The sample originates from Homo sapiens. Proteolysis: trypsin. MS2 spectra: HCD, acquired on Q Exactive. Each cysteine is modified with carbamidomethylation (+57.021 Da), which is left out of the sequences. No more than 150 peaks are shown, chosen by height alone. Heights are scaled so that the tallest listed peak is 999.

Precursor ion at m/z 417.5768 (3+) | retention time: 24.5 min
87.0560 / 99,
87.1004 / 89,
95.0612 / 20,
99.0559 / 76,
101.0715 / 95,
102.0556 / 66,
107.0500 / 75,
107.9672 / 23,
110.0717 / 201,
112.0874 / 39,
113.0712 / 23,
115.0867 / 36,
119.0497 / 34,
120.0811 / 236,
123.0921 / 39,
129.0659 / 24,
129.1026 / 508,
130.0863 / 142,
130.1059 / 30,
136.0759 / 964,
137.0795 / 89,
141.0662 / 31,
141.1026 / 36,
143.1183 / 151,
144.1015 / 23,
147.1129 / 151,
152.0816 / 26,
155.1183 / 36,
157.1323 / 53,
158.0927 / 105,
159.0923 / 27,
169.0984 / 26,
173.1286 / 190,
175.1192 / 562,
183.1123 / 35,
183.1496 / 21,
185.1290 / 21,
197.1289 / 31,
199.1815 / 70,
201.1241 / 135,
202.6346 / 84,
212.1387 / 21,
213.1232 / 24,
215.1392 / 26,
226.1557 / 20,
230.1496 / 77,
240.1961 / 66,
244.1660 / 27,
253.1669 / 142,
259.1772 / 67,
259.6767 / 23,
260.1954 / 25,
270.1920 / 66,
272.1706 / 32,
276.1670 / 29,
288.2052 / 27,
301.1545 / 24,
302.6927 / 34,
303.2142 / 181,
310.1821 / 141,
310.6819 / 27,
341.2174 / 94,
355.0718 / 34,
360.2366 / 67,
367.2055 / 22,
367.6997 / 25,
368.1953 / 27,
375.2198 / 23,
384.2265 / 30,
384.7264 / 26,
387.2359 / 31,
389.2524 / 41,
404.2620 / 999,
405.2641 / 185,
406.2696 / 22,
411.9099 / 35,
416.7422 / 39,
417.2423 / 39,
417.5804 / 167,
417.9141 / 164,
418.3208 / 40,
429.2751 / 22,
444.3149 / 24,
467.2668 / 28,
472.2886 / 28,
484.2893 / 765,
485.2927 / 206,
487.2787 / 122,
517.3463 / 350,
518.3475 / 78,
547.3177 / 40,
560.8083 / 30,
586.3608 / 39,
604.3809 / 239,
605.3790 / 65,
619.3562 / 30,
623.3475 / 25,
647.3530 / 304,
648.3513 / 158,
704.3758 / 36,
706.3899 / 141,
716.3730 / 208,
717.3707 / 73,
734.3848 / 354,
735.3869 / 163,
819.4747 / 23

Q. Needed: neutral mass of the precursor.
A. It is 1249.709 Da, since (m/z − 1.00728) × 3 gives that value.

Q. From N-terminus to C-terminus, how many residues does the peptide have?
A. Number of residues: 10.

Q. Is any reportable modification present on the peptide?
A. No reportable modification.

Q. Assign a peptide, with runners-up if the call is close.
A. IRVDYSITKR
Reliability: 99%

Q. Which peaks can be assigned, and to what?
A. imm R-NH3 (112.0874), imm Y (136.0759), imm Y isotope (137.0795), y1-NH3 (158.0927), internal-SI-CO (173.1286), y1 (175.1192), internal-SI-H2O (183.1123), internal-IT-H2O (197.1289), internal-SI (201.1241), y3 2+ (202.6346), internal-TK-H2O (212.1387), internal-IT (215.1392), internal-TK (230.1496), b2-NH3 (253.1669), y4 2+ (259.1772), y4 2+ isotope (259.6767), b2 (270.1920), y5 2+ (302.6927), y2 (303.2142), b6 2+ (367.6997), y6-H2O 2+ (375.2198), y6 2+ (384.2265), y6 2+ isotope (384.7264), y3-NH3 (387.2359), y3 (404.2620), y3 isotope (405.2641), y3 2nd isotope (406.2696), parent 3+ (417.5804), parent 3+ isotope (417.9141), b4-NH3 (467.2668), b4 (484.2893), b4 isotope (485.2927), y4 (517.3463), y4 isotope (518.3475), y9-NH3 2+ (560.8083), y5 (604.3809), y5 isotope (605.3790), a5 (619.3562), b5 (647.3530), b5 isotope (648.3513), a6 (706.3899), b6-H2O (716.3730), b6-H2O isotope (717.3707), b6 (734.3848), b6 isotope (735.3869)

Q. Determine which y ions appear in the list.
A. y1, y2, y3, y4, y5 and y6.

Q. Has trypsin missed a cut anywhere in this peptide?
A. 2 missed, following R2 and K9.

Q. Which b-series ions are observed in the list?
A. b2, b4, b5 and b6.

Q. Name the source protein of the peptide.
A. Transformer-2 protein homolog alpha (TRA2A, Q13595), residues 190 to 199.